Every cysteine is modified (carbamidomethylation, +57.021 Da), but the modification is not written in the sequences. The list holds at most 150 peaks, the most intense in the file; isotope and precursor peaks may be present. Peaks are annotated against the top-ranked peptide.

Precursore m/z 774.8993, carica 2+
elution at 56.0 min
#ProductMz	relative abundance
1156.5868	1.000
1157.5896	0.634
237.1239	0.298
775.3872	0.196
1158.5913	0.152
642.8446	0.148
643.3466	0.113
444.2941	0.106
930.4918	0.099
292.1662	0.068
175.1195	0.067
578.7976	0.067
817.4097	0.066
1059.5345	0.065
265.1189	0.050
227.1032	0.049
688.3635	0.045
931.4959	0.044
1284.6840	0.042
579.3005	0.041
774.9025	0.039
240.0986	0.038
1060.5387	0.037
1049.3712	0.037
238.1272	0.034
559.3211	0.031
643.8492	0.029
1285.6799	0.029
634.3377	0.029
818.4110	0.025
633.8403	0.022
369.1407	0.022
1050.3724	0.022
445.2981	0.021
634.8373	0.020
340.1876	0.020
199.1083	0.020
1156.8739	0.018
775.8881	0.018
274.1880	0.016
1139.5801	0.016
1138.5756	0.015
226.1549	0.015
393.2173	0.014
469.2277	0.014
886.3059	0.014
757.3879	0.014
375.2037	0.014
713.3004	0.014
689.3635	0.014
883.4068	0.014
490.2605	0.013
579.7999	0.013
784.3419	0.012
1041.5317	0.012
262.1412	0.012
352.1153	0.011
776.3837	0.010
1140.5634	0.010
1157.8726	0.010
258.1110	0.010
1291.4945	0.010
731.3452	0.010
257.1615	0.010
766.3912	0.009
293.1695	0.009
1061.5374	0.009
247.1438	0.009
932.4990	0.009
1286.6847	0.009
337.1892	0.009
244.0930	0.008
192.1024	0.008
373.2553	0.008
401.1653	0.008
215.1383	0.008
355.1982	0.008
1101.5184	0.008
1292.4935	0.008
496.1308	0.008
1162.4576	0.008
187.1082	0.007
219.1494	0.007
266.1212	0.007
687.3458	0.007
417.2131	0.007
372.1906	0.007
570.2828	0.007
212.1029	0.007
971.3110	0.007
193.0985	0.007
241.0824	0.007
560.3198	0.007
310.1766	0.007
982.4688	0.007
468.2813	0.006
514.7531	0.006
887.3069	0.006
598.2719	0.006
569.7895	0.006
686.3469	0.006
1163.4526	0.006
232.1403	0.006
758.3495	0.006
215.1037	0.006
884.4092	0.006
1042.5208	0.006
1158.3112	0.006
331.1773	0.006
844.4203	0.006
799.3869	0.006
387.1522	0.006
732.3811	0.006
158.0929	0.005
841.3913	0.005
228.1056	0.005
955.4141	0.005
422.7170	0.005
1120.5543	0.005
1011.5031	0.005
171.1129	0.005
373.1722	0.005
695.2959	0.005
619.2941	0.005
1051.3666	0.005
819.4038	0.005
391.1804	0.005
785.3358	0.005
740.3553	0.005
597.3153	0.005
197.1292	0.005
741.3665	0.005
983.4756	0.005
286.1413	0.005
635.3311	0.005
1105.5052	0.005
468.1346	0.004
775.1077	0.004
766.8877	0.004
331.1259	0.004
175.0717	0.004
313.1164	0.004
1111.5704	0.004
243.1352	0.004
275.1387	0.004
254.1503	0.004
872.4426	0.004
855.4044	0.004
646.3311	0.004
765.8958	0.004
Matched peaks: 175.1195 is y1, 274.1880 is y2, 373.2553 is y3, 444.2941 is y4, 559.3211 is y5, 688.3635 is y6, 817.4097 is y7, 930.4918 is y8, 1059.5345 is y9, 1156.5868 is y10, 578.7976 is y10^2, 1284.6840 is y11, 642.8446 is y11^2, 265.1189 is b2, 393.2173 is b3, 1105.5052 is b9, 158.0929 is y1-NH3, 257.1615 is y2-NH3, 1041.5317 is y9-H2O, 1138.5756 is y10-H2O, 569.7895 is y10-H2O^2, 570.2828 is y10-NH3^2, 633.8403 is y11-H2O^2, 634.3377 is y11-NH3^2, 375.2037 is b3-H2O, 237.1239 is a2, 765.8958 is p-H2O^2, 766.3912 is p-NH3^2, 774.9025 is p^2, 171.1129 is int. AV, 199.1083 is int. PE-CO, 215.1383 is int. EL-CO, 226.1549 is int. KP, 227.1032 is int. PE, 243.1352 is int. EL, 286.1413 is int. DAV, 292.1662 is int. YK, 337.1892 is int. KPE-H2O, 340.1876 is int. PEL, 355.1982 is int. KPE, 468.2813 is int. KPEL, 469.2277 is int. PELE, 598.2719 is int. PELEE, 713.3004 is int. PELEED, 228.1056 is int. PE M+1, 238.1272 is a2 M+1, 266.1212 is b2 M+1, 293.1695 is int. YK M+1, 445.2981 is y4 M+1, 560.3198 is y5 M+1, 579.3005 is y10^2 M+1, 579.7999 is y10^2 M+2, 634.8373 is y11-NH3^2 M+1, 643.3466 is y11^2 M+1, 643.8492 is y11^2 M+2, 689.3635 is y6 M+1, 766.8877 is p-NH3^2 M+1, 818.4110 is y7 M+1, 931.4959 is y8 M+1, 932.4990 is y8 M+2, 1060.5387 is y9 M+1, 1061.5374 is y9 M+2, 1139.5801 is y10-H2O M+1, 1157.5896 is y10 M+1, 1158.5913 is y10 M+2, 1285.6799 is y11 M+1, 1286.6847 is y11 M+2
Top candidate: TYKPELEEDAVVR, confident
Elemental formula: C68H109N17O24 | Precursor error: +0.6 ppm | Bonds covered: 11 of 12 | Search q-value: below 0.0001 | Protein's organism: Bombyx mori | Observed mass: 1547.784 Da | Order not fixed by the main ion series: T1-Y2

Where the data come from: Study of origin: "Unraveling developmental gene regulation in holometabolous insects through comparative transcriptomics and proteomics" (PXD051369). Species: Bombyx mori. Sample conditions: material: whole animal; time: pupa, day 3 post-pupation; stage: pupa. Cleaved with trypsin. Recorded with HCD fragmentation (instrument: Orbitrap Exploris 480).